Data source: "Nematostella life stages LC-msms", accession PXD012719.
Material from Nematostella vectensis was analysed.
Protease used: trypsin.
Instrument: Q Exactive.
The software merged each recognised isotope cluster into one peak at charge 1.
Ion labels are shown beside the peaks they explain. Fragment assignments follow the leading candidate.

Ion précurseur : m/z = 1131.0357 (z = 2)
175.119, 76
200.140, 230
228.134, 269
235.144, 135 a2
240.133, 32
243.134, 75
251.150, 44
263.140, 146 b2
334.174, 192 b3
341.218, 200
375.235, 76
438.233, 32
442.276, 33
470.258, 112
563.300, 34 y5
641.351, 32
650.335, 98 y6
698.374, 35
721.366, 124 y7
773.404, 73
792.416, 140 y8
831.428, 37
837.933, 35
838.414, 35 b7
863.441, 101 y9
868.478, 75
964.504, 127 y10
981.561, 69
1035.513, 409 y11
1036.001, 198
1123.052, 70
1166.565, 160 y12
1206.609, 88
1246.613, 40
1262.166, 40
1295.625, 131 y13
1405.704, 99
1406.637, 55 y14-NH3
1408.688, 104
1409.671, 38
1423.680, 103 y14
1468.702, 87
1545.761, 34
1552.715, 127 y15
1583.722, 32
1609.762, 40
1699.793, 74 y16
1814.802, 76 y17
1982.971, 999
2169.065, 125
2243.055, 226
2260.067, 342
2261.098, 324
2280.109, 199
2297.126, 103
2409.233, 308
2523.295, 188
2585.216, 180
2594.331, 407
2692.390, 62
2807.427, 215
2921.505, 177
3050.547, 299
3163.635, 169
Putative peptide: YVALDFEQEMATAAASSSLEK - firm, 99%
Modified residues: none; Formula: C98H153N23O36S; Theoretical neutral mass: 2260.0569 Da; Precursor mass error: -0.0 ppm; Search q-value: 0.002; From protein: Actin (NEMVEDRAFT_v1g169611, A7SEB1); Protein's organism: Nematostella vectensis; Termini: one end was not made by the enzyme